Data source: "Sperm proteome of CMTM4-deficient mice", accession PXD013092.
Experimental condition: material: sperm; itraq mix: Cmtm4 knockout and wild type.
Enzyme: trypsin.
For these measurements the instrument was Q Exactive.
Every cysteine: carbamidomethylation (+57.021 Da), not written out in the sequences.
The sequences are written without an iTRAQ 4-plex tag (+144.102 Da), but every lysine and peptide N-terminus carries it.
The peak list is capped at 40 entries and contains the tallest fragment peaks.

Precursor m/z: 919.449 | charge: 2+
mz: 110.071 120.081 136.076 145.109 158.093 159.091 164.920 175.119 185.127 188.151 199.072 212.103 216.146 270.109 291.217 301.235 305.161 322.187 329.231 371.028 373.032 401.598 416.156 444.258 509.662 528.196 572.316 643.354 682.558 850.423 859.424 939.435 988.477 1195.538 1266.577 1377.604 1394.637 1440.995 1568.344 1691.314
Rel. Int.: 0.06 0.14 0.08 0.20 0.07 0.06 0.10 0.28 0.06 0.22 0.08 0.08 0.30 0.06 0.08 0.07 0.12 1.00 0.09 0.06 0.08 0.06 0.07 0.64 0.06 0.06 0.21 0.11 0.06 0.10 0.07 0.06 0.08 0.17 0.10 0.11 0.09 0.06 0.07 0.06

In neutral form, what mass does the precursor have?
Applying (m/z − 1.00728) × 2 yields 1836.883 Da.

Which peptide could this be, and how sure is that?
  ALDQASEEIWNDFR	0.99

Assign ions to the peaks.
175.119 y1; 322.187 y2; 850.423 y6; 1195.538 y9; 1266.577 y10; 1394.637 y11; 216.146 b1; 329.231 b2; 444.258 b3; 572.316 b4; 643.354 b5; 859.424 b7; 988.477 b8; 158.093 y1-NH3; 305.161 y2-NH3; 1377.604 y11-NH3; 188.151 a1; 301.235 a2; 416.156 int(WND); 120.081 imm(F); 159.091 imm(W); 145.109 intact tag

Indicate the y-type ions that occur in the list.
y1, y2, y6, y9, y10 and y11.